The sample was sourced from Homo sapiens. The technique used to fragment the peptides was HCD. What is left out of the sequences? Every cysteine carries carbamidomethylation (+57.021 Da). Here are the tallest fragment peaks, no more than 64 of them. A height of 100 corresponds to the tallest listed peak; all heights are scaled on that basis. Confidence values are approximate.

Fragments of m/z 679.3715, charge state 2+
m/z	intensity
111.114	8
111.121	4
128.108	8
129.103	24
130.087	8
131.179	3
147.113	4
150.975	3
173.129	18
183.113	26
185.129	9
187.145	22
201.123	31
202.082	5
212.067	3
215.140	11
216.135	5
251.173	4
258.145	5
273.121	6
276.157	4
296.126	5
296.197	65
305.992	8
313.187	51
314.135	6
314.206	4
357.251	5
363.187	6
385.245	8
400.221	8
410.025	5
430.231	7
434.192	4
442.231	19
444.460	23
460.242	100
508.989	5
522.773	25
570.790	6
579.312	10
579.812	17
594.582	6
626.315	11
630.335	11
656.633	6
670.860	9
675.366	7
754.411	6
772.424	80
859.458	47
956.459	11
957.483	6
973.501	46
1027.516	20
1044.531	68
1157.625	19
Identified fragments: y1-H2O+ (129.10), y1-NH3+ (130.09), y1+ (147.11), a2+ (173.13), b2-H2O+ (183.11), int. IA (185.13), int. TI-CO (187.15), b2+ (201.12), int. NS (202.08), int. TI (215.14), int. SK (216.14), y2-H2O+ (258.15), int. ANS (273.12), y2+ (276.16), int. PSE-H2O (296.13), b3-H2O+ (296.20), int. PSK (313.19), int. PSE (314.14), b3+ (314.21), a4+ (357.25), y3+ (363.19), b4+ (385.25), int. TIAN (400.22), y8++ (430.23), y4-H2O+ (442.23), y4+ (460.24), y10++ (522.77), y11-NH3++ (570.79), y11++ (579.31), int. PSKPSE (626.32), prec-NH3++ (670.86), y6+ (675.37), y7-H2O+ (754.41), y7+ (772.42), y8+ (859.46), y9-NH3+ (956.46), y9+ (973.50), y10-NH3+ (1027.52), y10+ (1044.53), y11+ (1157.63)
What it could be: {"VTIANSPSKPSEK": "almost certain"}
PTMs: none
Monoisotopic mass: 1356.7249 Da
Protein: Serum response factor-binding protein 1 (SRFBP1, Q8NEF9)